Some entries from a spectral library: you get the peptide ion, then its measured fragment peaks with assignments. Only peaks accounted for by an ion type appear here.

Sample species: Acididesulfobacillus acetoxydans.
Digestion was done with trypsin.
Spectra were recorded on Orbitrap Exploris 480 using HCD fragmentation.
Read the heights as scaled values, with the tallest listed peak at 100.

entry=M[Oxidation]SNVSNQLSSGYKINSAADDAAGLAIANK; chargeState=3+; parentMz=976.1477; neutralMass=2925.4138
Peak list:
129.103|43 "y(1)-H2O"
235.077|72 "b(2)"
261.159|48 "y(2)"
332.197|65 "y(3)"
349.120|75 "b(3)"
420.192|45 "a(4)"
445.279|24 "y(4)"
448.190|75 "b(4)"
516.320|38 "y(5)"
686.427|44 "y(7)"
757.454|32 "y(8)"
828.491|24 "y(9)"
943.525|34 "y(10)"
970.492|24 "precursor-NH3³⁺"
1019.022|50 "y(21)²⁺"
1058.550|38 "y(11)"
1075.549|44 "y(22)²⁺"
1129.579|53 "y(12)"
1196.627|31 "y(24)²⁺"
1200.627|25 "y(13)"
1240.122|100 "y(25)²⁺"
1289.671|32 "y(26)²⁺"
1401.695|36 "y(15)"
P(correct): 99%